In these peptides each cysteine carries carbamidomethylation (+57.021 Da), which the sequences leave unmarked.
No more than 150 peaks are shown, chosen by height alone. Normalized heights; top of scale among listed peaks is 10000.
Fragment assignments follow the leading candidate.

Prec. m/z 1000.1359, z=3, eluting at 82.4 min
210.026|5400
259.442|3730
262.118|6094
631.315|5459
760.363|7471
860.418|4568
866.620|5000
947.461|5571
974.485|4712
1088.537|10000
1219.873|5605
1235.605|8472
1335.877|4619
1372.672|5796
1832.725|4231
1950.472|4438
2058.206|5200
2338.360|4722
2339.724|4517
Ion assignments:
631.315  y5+
760.363  y6+
974.485  y8+
1088.537  y9+
1235.605  y10+
1372.672  y11+
262.118  b3+
860.418  b9+
947.461  b10+
Best match: GFGLGPHGHSPQHDTTHFNTLEAEQQR [90%]
Modified residues: none; Calculated monoisotopic mass: 2997.3866 Da; Error: -0.3 ppm; Intensity explained: 55%; Source protein: Uncharacterized protein (LtaPh_1612200, A0A640KCQ4); Location: 1029-1055; Organism: Leishmania tarentolae; Measured neutral mass: 2997.386 Da; Order not fixed by the main ion series: G1-G3, L4-H9, P11-T16, T20-L21, A23-R27

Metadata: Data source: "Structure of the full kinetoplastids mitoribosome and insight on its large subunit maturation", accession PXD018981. Species in the dataset: Leishmania tarentolae and Trypanosoma cruzi cruzi. enzyme=trypsin. Mass spectrometer: Q Exactive.